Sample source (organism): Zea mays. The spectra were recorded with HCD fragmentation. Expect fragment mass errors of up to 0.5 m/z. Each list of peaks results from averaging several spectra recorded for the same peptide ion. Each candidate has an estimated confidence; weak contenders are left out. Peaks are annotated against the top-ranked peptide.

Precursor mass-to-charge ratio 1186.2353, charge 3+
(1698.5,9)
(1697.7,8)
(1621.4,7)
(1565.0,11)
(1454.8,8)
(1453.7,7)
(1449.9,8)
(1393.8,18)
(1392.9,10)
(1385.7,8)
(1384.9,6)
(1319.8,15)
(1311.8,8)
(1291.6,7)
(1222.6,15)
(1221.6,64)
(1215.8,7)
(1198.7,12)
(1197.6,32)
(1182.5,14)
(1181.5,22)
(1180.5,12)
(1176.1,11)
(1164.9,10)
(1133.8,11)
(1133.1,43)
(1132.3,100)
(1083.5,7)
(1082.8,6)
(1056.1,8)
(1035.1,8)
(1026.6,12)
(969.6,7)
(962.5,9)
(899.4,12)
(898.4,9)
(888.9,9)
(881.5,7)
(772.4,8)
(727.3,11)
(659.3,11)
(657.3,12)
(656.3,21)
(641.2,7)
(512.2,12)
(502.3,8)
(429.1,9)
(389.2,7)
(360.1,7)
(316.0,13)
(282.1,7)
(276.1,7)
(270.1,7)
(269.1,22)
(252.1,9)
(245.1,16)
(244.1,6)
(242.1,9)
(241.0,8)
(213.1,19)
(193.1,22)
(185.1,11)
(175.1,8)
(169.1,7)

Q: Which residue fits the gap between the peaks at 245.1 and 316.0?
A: The spacing comes out at 70.9. That corresponds to alanine (A), residue mass 71.0.

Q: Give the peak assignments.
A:
| m/z | ion |
|---|---|
| 175.1 | y1 |
| 360.1 | y3 |
| 502.3 | y5 |
| 252.1 | y5^2 |
| 656.3 | y7 |
| 727.3 | y8 |
| 898.4 | y10 |
| 1197.6 | y12 |
| 888.9 | y19^2 |
| 962.5 | y20^2 |
| 1026.6 | y21^2 |
| 1132.3 | y23^2 |
| 1176.1 | y24^2 |
| 1319.8 | y27^2 |
| 1392.9 | y28^2 |
| 1449.9 | y29^2 |
| 1565.0 | y31^2 |
| 1621.4 | y32^2 |
| 245.1 | b2 |
| 316.0 | b3 |
| 429.1 | b4 |
| 659.3 | b6 |
| 772.4 | b7 |
| 881.5 | y10-NH3 |
| 512.2 | b5-H2O |
| 641.2 | b6-H2O |
| 1198.7 | y12+i |

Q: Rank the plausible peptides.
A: M[Oxidation]PALTEIFGDDSVLQFGGGTLGHPW[Oxidation]GNAPGAAANR, 0.99

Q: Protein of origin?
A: Ribulose bisphosphate carboxylase large chain (rbcL, P00874), residues 387 to 421.

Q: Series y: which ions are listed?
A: y1, y3, y5, y7, y8, y10, y12, y19, y20, y21, y23, y24, y27, y28, y29, y31 and y32.

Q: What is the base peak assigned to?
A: It is y23^2 at m/z 1132.3: the last 23 residues (VLQFGGGTLGHPWGNAPGAAANR), charge 2+.